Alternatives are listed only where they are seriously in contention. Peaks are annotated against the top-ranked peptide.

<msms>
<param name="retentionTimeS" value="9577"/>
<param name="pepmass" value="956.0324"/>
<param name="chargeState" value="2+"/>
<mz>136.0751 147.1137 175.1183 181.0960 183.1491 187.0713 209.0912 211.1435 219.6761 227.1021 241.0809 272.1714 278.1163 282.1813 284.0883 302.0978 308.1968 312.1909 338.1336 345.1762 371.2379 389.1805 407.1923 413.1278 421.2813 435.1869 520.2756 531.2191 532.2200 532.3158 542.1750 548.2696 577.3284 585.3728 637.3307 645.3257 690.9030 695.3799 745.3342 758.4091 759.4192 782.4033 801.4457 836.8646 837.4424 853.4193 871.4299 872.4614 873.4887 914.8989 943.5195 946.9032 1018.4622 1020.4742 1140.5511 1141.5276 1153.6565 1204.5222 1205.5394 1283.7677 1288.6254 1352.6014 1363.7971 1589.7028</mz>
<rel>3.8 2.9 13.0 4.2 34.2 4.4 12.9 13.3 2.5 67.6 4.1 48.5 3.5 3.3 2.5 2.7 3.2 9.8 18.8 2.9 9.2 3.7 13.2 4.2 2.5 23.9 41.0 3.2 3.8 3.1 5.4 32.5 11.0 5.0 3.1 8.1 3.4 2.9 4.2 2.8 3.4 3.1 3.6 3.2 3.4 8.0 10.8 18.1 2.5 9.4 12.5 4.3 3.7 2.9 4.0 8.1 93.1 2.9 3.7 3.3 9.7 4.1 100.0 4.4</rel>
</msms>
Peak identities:
175.1183 y(1) +R
272.1714 y(2) +P
371.2379 y(3) +V
585.3728 y(5) +TL
801.4457 y(7) +SE
943.5195 y(9) +AA
1153.6565 y(11) +PL
577.3284 y(11)^2
1363.7971 y(13) +PL
209.0912 b(2) +(pyro)-QP
338.1336 b(3) +E
435.1869 b(4) +P
548.2696 b(5) +L
645.3257 b(6) +P
758.4091 b(7) +L
837.4424 b(8)-H2O
181.0960 a(2)
407.1923 a(4)
520.2756 a(5)
183.1491 internal-PL-CO
211.1435 internal-PL
227.1021 internal-PE
282.1813 internal-PLA
308.1968 internal-PLP
421.2813 internal-PLPL
Putative peptide: (pyro)-QPEPLPLPLAASETLVPR
Posterior probability: 99%
Modifications: cyclisation to pyroglutamate on the N-terminus; Elemental formula: C88H143N21O26; Precursor mass error: -0.6 ppm; Share of listed intensity explained: 76%; Bonds covered: 12 of 17; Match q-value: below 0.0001; From protein: Pericentriolar material 1 protein (Pcm1, Q9R0L6); Taxon: Mus musculus; Observed mass: 1910.050 Da

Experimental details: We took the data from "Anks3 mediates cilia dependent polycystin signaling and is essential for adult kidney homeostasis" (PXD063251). Sample source (organism): Mus musculus. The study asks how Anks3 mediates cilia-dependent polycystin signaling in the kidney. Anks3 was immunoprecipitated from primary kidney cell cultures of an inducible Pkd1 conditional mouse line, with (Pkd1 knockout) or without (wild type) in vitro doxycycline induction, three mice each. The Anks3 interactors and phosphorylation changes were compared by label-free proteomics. Recorded for this sample: strain: Pkd1 flox/flox; Pax8rtTA; TetOCre; material: primary kidney cell culture; extract: anti-Anks3 immunoprecipitate, 75 kDa gel band. Proteins were subjected to digestion with trypsin. Acquisition was done on Q Exactive Plus.